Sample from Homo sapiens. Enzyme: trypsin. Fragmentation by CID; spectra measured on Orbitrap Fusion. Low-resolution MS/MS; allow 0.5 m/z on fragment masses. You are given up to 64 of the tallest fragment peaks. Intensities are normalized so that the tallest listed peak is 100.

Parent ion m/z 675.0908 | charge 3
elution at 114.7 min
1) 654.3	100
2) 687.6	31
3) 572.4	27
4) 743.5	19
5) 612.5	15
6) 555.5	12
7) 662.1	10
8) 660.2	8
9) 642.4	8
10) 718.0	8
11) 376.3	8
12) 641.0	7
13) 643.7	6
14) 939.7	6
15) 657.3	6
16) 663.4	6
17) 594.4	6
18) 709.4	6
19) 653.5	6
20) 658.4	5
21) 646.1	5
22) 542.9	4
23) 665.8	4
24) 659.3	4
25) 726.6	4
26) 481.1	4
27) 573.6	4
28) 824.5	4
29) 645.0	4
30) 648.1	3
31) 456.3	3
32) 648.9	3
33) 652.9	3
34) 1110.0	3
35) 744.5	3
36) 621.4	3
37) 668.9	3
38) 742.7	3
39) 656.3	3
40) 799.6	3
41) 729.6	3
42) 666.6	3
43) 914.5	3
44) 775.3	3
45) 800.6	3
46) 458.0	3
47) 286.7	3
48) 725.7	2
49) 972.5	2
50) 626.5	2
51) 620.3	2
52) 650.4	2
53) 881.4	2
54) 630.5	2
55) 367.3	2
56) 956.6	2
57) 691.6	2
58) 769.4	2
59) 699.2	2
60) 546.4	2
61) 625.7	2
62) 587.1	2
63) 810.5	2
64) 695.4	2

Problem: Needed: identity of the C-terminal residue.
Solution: Residue: lysine (K).

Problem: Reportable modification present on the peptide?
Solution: Yes; a TMT 6/10/11-plex tag on the N-terminus, acetylation on K8 and a TMT 6/10/11-plex tag on K14.

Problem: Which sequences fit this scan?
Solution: (+229.16)-IISVTPVK(+42.01)NIDPVK(+229.16)
Estimated confidence: 0.99

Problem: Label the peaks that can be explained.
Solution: {"376.3": "y(1)", "456.3": "b(2)", "542.9": "y(7)^2+", "555.5": "b(8)^2+ or y(3)-NH3", "572.4": "y(3)", "573.6": "y(3) isotope", "612.5": "b(9)^2+", "641.0": "y(9)^2+", "642.4": "b(4)", "660.2": "b(10)-H2O^2+ or b(10)-NH3^2+", "668.9": "b(10)^2+", "687.6": "y(4)", "691.6": "y(10)^2+", "743.5": "b(5)", "744.5": "b(5) isotope", "914.5": "y(6)", "939.7": "b(7)"}

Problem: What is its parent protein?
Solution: Sister chromatid cohesion protein PDS5 homolog A (PDS5A, Q29RF7), residues 1204 to 1217.

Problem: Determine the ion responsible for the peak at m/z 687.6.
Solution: m/z 687.6 is identified as y(4), representing the last 4 residues (DPVK), charge 1+.

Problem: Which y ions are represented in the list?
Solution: y1, y3, y4, y6, y7, y9 and y10.